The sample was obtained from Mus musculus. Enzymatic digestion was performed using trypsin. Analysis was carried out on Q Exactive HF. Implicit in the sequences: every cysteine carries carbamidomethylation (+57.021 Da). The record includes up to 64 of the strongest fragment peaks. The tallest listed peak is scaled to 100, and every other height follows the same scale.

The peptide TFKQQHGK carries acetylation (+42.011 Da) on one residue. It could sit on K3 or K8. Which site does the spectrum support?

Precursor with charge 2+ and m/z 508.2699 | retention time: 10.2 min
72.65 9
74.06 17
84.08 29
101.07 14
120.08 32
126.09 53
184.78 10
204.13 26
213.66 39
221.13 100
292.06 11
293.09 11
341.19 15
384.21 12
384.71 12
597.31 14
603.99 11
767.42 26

Evidence: y(2) at 204.13, y(3) at 341.19 and y(5) at 597.31. Fits K3. Does not fit K8. K3 carries the modification: TFK[+42.0106]QQHGK.

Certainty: 99%
Ion assignments: a(1) 74.06, imm K-NH3 84.08, imm Q 101.07, imm F 120.08, imm K(ac)-NH3 126.09, y(2) 204.13, a(2) 221.13, y(3) 341.19, y(6)++ 384.21, y(5) 597.31, y(6) 767.42